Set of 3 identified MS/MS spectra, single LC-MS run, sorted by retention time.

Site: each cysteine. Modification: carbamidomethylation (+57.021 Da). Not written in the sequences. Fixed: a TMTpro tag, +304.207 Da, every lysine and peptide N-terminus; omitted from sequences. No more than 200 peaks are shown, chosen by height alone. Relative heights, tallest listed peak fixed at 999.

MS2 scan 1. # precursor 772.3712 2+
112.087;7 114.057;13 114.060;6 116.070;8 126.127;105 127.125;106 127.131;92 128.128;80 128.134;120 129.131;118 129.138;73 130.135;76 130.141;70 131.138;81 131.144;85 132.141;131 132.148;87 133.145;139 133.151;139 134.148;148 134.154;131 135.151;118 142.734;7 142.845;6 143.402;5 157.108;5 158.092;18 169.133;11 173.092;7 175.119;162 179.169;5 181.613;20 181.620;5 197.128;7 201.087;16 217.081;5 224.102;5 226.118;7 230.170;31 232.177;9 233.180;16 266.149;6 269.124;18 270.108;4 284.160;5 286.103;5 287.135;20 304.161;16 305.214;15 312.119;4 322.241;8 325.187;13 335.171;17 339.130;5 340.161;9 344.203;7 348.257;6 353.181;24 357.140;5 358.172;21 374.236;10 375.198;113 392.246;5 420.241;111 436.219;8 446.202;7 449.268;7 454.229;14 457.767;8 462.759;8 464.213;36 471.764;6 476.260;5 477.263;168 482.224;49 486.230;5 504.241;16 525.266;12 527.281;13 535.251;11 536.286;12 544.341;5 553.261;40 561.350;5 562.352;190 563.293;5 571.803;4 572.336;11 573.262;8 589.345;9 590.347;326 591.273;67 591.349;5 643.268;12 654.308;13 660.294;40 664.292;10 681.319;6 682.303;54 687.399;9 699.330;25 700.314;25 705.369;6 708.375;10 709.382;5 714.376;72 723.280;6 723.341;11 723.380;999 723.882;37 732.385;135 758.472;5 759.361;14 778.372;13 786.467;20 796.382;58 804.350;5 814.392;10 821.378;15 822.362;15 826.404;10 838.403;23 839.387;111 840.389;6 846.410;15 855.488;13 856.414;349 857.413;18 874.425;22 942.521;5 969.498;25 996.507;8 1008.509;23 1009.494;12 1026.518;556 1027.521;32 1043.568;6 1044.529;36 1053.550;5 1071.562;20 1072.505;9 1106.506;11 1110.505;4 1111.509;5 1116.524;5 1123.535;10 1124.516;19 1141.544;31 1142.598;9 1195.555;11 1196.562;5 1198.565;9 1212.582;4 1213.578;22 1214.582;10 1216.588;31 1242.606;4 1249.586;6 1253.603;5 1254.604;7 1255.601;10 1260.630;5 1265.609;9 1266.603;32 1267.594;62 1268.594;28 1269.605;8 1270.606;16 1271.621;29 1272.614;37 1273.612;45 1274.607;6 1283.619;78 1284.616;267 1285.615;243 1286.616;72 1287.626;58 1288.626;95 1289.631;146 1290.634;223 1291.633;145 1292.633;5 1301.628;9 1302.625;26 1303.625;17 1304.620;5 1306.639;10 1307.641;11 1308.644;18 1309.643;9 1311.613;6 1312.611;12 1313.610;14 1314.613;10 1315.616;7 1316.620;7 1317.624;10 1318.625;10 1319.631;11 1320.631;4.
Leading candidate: DGIPVS[Phospho]SEAER
Conf.: 99%
Other contenders: -
Residues whose order the peaks leave open: none
Interpreted peaks:
- 112.087: Imm-R-NH3
- 126.127: tag reporter
- 127.125: tag reporter
- 127.131: tag reporter
- 128.128: tag reporter
- 128.134: tag reporter
- 129.131: tag reporter
- 129.138: tag reporter
- 130.135: tag reporter
- 130.141: tag reporter
- 131.138: tag reporter
- 131.144: tag reporter
- 132.141: tag reporter
- 132.148: tag reporter
- 133.145: tag reporter
- 133.151: tag reporter
- 134.148: tag reporter
- 134.154: tag reporter
- 135.151: tag reporter
- 157.108: y1-H2O
- 158.092: y1-NH3
- 169.133: int(PV-CO)
- 173.092: int(EA-CO)
- 175.119: y1
- 197.128: int(PV)
- 201.087: int(EA)
- 217.081: int(SE)
- 287.135: y2-NH3
- 304.161: y2
- 305.214: whole tag
- 358.172: y3-NH3
- 375.198: y3
- 392.246: a1
- 420.241: b1
- 449.268: a2
- 477.263: b2
- 486.230: y4-H2O
- 504.241: y4
- 562.352: a3
- 572.336: b3-H2O
- 573.262: y5-H2O
- 590.347: b3
- 591.273: y5
- 591.349: b3 M+1
- 660.294: y6-H3PO4
- 687.399: b4
- 723.380: precursor-H3PO4++
- 723.882: precursor-H3PO4++ M+1
- 758.472: a5
- 759.361: y7-H3PO4
- 786.467: b5
- 855.488: b6-H3PO4
- 856.414: y8-H3PO4
- 857.413: y8-H3PO4 M+1
- 942.521: b7-H3PO4
- 969.498: y9-H3PO4
- 1026.518: y10-H3PO4
- 1027.521: y10-H3PO4 M+1
- 1071.562: b8-H3PO4
- 1142.598: b9-H3PO4

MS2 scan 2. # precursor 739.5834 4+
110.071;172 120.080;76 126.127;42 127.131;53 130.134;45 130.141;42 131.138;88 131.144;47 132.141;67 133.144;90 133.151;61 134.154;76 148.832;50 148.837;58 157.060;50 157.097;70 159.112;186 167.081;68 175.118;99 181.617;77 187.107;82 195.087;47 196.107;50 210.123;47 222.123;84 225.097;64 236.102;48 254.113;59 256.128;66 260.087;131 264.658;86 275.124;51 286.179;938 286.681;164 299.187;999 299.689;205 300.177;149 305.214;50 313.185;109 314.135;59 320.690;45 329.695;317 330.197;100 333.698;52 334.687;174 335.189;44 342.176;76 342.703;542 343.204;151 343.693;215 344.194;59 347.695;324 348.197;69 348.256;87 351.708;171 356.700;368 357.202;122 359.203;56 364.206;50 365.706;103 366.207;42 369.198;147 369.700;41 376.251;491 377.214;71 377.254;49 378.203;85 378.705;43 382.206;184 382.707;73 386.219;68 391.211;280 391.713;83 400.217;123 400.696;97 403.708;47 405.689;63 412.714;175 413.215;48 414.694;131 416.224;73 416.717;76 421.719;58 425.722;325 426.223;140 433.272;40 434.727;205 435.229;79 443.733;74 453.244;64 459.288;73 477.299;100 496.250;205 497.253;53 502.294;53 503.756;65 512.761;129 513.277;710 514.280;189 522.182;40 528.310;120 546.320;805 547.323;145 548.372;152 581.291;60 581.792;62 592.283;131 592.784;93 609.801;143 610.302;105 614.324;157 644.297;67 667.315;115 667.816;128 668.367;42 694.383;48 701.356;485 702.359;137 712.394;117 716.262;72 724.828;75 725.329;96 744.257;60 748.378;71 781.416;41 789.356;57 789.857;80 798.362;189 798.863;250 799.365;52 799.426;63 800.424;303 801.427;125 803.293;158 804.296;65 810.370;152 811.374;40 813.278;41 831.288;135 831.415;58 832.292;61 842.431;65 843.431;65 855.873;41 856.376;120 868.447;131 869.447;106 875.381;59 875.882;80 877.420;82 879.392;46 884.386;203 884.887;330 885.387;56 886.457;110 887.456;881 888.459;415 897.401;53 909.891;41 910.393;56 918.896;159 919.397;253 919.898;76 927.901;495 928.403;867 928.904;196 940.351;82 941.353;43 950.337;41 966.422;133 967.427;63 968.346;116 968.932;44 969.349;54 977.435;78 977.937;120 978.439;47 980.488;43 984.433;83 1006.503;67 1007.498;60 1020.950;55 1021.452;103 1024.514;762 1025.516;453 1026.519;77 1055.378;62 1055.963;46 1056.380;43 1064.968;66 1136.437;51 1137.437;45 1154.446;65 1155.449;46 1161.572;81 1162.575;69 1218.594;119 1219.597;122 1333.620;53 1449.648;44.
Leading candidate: ATS[Phospho]PSSSVSGDFDDGHHSVSTPGPSR
Conf.: 98%
Other contenders: -
Residues whose order the peaks leave open: P4-S6, P24-S25
Interpreted peaks:
- 110.071: Imm-H
- 120.080: Imm-F
- 126.127: tag reporter
- 127.131: tag reporter
- 130.134: tag reporter
- 130.141: tag reporter
- 131.138: tag reporter
- 131.144: tag reporter
- 132.141: tag reporter
- 133.144: tag reporter
- 133.151: tag reporter
- 134.154: tag reporter
- 159.112: int(SV-CO)
- 175.118: y1
- 187.107: int(SV)
- 195.087: int(GH)
- 225.097: int(HS)
- 256.128: int(TPG)
- 260.087: int(SGD)
- 275.124: int(HH)
- 305.214: whole tag
- 342.176: y10+++
- 348.256: a1
- 359.203: y3
- 376.251: b1
- 377.254: b1 M+1
- 416.224: y4
- 459.288: b2-H2O
- 477.299: b2
- 496.250: y5-NH3
- 497.253: y5-NH3 M+1
- 503.756: y10-H2O++
- 512.761: y10++
- 513.277: y5
- 514.280: y5 M+1
- 546.320: b3-H3PO4
- 547.323: b3-H3PO4 M+1
- 581.291: y11++
- 581.792: y11++ M+1
- 609.801: y12++
- 610.302: y12++ M+1
- 614.324: y6
- 644.297: b3
- 667.315: y13++
- 667.816: y13++ M+1
- 701.356: y7
- 702.359: y7 M+1
- 724.828: y14++
- 725.329: y14++ M+1
- 789.356: y15-H2O++
- 789.857: y15-H2O++ M+1
- 798.362: y15++
- 798.863: y15++ M+1
- 799.365: y15++ M+2
- 800.424: y8
- 801.427: y8 M+1
- 810.370: b5-H2O
- 811.374: b5-H2O M+1
- 855.873: y16++
- 875.381: y17-H2O++
- 875.882: y17-H2O++ M+1
- 884.386: y17++
- 884.887: y17++ M+1
- 885.387: y17++ M+2
- 887.456: y9
- 888.459: y9 M+1
- 897.401: b6-H2O
- 918.896: y18-H2O++
- 919.397: y18-NH3++
- 919.898: y18-NH3++ M+1
- 927.901: y18++
- 928.403: y18++ M+1
- 928.904: y18++ M+2
- 977.435: y19++
- 977.937: y19++ M+1
- 978.439: y19++ M+2
- 984.433: b7-H2O
- 1006.503: y10-H2O
- 1020.950: y20++
- 1021.452: y20++ M+1
- 1024.514: y10
- 1025.516: y10 M+1
- 1026.519: y10 M+2
- 1055.963: y21-NH3++
- 1161.572: y11
- 1162.575: y11 M+1
- 1218.594: y12
- 1219.597: y12 M+1
- 1333.620: y13

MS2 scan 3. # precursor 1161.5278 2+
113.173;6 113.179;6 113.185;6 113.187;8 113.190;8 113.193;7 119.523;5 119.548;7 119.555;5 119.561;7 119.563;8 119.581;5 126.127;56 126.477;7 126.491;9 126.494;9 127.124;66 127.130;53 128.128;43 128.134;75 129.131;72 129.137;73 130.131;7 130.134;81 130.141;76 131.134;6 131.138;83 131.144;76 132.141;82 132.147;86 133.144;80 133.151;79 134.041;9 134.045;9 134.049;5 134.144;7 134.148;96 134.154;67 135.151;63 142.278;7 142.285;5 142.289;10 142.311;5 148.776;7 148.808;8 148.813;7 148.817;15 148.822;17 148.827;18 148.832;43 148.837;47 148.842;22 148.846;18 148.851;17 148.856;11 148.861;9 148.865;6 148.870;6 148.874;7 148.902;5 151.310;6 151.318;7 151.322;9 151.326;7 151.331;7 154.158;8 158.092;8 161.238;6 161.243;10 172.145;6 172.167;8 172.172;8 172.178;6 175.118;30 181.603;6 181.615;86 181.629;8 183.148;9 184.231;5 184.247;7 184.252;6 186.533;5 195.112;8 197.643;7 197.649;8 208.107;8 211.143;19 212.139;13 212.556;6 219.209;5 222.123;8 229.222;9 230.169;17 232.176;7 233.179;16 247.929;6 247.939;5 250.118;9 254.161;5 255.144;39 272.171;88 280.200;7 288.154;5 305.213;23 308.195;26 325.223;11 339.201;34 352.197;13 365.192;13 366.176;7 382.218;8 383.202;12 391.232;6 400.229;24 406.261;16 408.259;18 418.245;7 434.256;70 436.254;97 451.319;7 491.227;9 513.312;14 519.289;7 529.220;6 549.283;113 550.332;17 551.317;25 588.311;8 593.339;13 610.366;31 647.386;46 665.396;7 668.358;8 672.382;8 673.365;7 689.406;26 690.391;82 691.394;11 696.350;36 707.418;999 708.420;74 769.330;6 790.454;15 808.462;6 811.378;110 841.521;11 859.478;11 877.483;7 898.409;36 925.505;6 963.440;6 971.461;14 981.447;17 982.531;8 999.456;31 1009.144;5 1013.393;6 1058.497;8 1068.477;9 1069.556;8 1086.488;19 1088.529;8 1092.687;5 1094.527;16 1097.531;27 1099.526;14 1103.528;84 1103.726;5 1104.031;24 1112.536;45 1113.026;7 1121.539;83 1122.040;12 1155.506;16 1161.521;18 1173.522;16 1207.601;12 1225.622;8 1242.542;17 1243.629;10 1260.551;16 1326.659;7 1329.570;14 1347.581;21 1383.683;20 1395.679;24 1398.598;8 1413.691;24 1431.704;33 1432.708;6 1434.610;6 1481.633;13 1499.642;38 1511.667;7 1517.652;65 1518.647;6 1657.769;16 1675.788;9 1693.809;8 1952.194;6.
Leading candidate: EDFDSTSSSSST[Phospho]PPLQPR
Conf.: 95%
Other contenders: -
Residues whose order the peaks leave open: none
Interpreted peaks:
- 126.127: tag reporter
- 127.124: tag reporter
- 127.130: tag reporter
- 128.128: tag reporter
- 128.134: tag reporter
- 129.131: tag reporter
- 129.137: tag reporter
- 130.131: tag reporter
- 130.134: tag reporter
- 130.141: tag reporter
- 131.134: tag reporter
- 131.138: tag reporter
- 131.144: tag reporter
- 132.141: tag reporter
- 132.147: tag reporter
- 133.144: tag reporter
- 133.151: tag reporter
- 134.144: tag reporter
- 134.148: tag reporter
- 134.154: tag reporter
- 135.151: tag reporter
- 158.092: y1-NH3
- 175.118: y1
- 183.148: int(PL-CO)
- 195.112: int(PP)
- 211.143: int(PL)
- 254.161: y2-H2O
- 255.144: y2-NH3
- 272.171: y2
- 305.213: whole tag
- 308.195: int(PPL)
- 339.201: int(PLQ)
- 382.218: y3-H2O
- 383.202: y3-NH3
- 400.229: y3
- 406.261: a1
- 434.256: b1
- 436.254: int(PPLQ)
- 513.312: y4
- 549.283: b2
- 593.339: y5-NH3
- 610.366: y5
- 668.358: a3
- 690.391: y6-NH3
- 691.394: y6-NH3 M+1
- 696.350: b3
- 707.418: y6
- 708.420: y6 M+1
- 790.454: y7-H3PO4
- 811.378: b4
- 877.483: y8-H3PO4
- 898.409: b5
- 971.461: a6
- 981.447: b6-H2O
- 999.456: b6
- 1058.497: a7
- 1068.477: b7-H2O
- 1086.488: b7
- 1112.536: precursor-H3PO4++
- 1155.506: b8-H2O
- 1161.521: precursor++
- 1173.522: b8
- 1225.622: y12-H3PO4
- 1242.542: b9-H2O
- 1260.551: b9
- 1326.659: y13-H3PO4
- 1329.570: b10-H2O
- 1347.581: b10
- 1413.691: y14-H3PO4
- 1434.610: b11
- 1511.667: y14
- 1517.652: b12-H3PO4
- 1518.647: b12-H3PO4 M+1
- 1675.788: y16-H3PO4

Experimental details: Taxonomy: Homo sapiens. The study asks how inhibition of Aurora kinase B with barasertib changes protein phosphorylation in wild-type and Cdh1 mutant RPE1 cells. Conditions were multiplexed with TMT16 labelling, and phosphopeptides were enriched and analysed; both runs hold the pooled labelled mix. Recorded for this sample: strain: RPE1; material: cells; tmt mix: wild type and Cdh1 mutant, barasertib and untreated. The proteins underwent trypsin digestion. The mass spectrometer used was Orbitrap Eclipse, with HCD as the fragmentation method.